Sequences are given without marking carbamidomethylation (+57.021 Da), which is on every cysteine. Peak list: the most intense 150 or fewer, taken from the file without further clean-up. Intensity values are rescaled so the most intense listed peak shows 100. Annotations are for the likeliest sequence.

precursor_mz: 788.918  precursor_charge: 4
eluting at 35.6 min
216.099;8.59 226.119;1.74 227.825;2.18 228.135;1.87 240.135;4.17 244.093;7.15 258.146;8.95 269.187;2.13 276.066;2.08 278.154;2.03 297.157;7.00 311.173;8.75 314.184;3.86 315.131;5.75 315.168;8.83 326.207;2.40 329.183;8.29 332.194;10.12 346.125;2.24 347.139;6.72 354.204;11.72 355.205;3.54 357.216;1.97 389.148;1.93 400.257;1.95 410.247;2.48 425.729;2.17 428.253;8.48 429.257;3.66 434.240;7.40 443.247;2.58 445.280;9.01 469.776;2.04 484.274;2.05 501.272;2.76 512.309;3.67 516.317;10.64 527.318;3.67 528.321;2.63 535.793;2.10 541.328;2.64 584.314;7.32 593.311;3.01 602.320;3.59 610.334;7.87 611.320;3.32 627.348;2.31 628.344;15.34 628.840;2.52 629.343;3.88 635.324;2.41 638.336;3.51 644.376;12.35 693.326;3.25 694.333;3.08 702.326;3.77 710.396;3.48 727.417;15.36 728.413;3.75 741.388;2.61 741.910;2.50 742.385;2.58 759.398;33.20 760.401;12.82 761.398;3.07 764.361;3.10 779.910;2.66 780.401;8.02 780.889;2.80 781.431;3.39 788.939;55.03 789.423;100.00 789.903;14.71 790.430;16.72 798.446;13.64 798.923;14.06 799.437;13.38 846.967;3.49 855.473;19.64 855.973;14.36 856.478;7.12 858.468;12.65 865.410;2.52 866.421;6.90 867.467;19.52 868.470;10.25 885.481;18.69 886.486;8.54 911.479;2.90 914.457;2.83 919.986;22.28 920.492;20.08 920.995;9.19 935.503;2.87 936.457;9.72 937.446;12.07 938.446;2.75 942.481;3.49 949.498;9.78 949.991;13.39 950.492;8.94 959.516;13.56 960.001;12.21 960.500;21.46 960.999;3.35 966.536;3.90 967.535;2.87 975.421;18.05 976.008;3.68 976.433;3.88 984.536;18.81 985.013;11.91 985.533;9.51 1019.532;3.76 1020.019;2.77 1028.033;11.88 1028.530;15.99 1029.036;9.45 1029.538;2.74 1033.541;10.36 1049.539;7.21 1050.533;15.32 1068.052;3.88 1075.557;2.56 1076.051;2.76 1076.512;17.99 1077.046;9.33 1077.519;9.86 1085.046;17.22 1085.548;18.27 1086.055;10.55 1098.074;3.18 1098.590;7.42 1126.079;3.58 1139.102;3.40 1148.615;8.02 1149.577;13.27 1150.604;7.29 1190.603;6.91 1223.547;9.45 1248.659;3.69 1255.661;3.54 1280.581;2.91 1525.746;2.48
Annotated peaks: 332.19 -> y3 | 445.28 -> y4 | 516.32 -> y5 | 644.38 -> y6 | 759.40 -> y7 | 858.47 -> y8 | 959.52 -> y9 | 1255.66 -> y12 | 741.91 -> y14 2+ | 798.92 -> y15 2+ | 855.47 -> y16 2+ | 919.99 -> y17 2+ | 1028.03 -> y19 2+ | 1085.05 -> y20 2+ | 628.34 -> b6 | 727.42 -> b7 | 798.45 -> b8 | 885.48 -> b9 | 443.25 -> b9 2+ | 984.54 -> b10 | 1098.59 -> b11 | 593.31 -> b12 2+ | 949.50 -> b18 2+ | 1033.54 -> b20 2+ | 314.18 -> y3-H2O | 315.17 -> y3-NH3 | 428.25 -> y4-NH3 | 627.35 -> y6-NH3 | 741.39 -> y7-H2O | 942.48 -> y9-NH3 | 846.97 -> y16-NH3 2+ | 911.48 -> y17-NH3 2+ | 976.01 -> y18-NH3 2+ | 1019.53 -> y19-NH3 2+ | 1126.08 -> y21-NH3 2+ | 226.12 -> b2-NH3 | 410.25 -> b4-NH3 | 610.33 -> b6-H2O | 611.32 -> b6-NH3 | 710.40 -> b7-NH3 | 781.43 -> b8-NH3 | 867.47 -> b9-H2O | 434.24 -> b9-H2O 2+ | 966.54 -> b10-H2O | 484.27 -> b10-NH3 2+ | 584.31 -> b12-H2O 2+ | 1139.10 -> b22-H2O 2+ | 216.10 -> DQ-CO internal | 228.14 -> NL internal | 240.14 -> APA internal | 244.09 -> DQ internal | 258.15 -> SVA internal | 297.16 -> PAQ internal | 311.17 -> QTV-H2O internal | 315.13 -> DQA internal | 329.18 -> QTV internal | 346.13 -> SEE internal | 357.22 -> VASV internal | 429.26 -> y4-NH3 isotope | 629.34 -> b6 isotope | 728.41 -> b7 isotope | 760.40 -> y7 isotope | 761.40 -> y7 2nd isotope | 855.97 -> y16 2+ isotope | 856.48 -> y16 2+ 2nd isotope | 868.47 -> b9-H2O isotope | 886.49 -> b9 isotope | 920.49 -> y17 2+ isotope | 921.00 -> y17 2+ 2nd isotope | 949.99 -> b18 2+ isotope | 950.49 -> b18 2+ 2nd isotope | 967.54 -> b10-H2O isotope | 985.53 -> b10 isotope | 1028.53 -> y19 2+ isotope | 1029.04 -> y19 2+ 2nd isotope | 1029.54 -> y19 2+ 3rd isotope | 1085.55 -> y20 2+ isotope | 1086.06 -> y20 2+ 2nd isotope
Top candidate: KNLANSVASVNSEEINRAPAQTVDQALQGK
Confidence in the match: 90%
Modifications: none
Formula: C131H222N42O48
Calculated monoisotopic mass: 3151.6222 Da
Explained intensity: 56%
Backbone bonds with an ion: 20 of 29
Protein: TonB-dependent receptor (MXAN_4746, Q1D365)
Location: 98-127

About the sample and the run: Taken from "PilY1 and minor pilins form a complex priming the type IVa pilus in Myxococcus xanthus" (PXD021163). The analysed material came from Myxococcus xanthus DK 1622. Experimental condition: strain: DK1622 derivative. Digestion: trypsin. Tandem mass spectra were obtained on Q Exactive.